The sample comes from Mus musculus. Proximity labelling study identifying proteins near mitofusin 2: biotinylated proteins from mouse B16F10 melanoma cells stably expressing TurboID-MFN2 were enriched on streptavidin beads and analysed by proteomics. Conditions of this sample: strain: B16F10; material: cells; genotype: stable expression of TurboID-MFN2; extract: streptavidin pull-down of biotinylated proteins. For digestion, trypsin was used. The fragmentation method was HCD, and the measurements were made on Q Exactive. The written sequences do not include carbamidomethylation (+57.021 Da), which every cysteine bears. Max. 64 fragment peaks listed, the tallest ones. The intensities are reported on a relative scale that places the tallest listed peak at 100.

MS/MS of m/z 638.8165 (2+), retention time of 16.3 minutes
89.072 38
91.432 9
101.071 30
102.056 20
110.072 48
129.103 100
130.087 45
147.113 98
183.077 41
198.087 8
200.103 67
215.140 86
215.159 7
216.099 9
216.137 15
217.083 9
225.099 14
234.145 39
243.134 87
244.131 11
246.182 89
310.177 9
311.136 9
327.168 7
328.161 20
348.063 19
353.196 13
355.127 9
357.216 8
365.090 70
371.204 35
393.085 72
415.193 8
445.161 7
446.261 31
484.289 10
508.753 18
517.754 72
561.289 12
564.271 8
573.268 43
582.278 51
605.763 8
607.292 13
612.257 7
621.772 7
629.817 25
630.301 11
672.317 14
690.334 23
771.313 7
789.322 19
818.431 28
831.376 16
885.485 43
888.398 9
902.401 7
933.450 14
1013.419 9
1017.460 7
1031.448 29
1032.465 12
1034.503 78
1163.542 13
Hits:
1) IETDKEN[Deamidated]AEVK, almost certain, 99%
PTMs: deamidation on N7 | Elemental formula: C53H89N13O23 | Error: -0.8 ppm | Backbone bonds with an ion: 9 of 10 | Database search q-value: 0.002 | Taxon: Mus musculus | Measured neutral mass: 1275.618 Da | Residues the ladder does not order: A8-E9
Peak identities:
ion	m/z
imm E	102.056
y1-H2O+	129.103
y1-NH3+	130.087
y1+	147.113
a2+	215.140
int(DK-CO)	216.137
int(TD)	217.083
b2+	243.134
int(DK)	244.131
y2+	246.182
y3-H2O+	357.216
y4+	446.261
y9-H2O++	508.753
y9++	517.754
y5+	561.289
y10-H2O++	573.268
y10++	582.278
parent-H2O++	629.817
parent-NH3++	630.301
y6-H2O+	672.317
y6+	690.334
y7+	818.431
b7+	831.376
y8+	933.450
b9+	1031.448
y9+	1034.503
y10+	1163.542